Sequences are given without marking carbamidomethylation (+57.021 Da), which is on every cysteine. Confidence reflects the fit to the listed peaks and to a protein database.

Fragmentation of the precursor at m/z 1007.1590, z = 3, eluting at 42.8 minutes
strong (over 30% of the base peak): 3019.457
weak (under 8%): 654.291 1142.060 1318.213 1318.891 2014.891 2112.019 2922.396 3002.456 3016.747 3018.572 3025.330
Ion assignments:
3019.457 parent
2112.019 y20
654.291 y12^2
Suggested sequence: VFSGEAFAVHAPLPFAAHLGDEGAANHMR [0.60]
Neutral mass: 3018.455 Da

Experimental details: Sample source (organism): Caulobacter vibrioides NA1000. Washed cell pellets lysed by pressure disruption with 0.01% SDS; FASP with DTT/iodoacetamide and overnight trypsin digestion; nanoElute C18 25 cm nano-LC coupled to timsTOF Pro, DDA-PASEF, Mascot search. Conditions of this sample: strain: NA1000; material: whole cells. Peptides were generated by digestion with trypsin. Spectrometer: timsTOF Pro.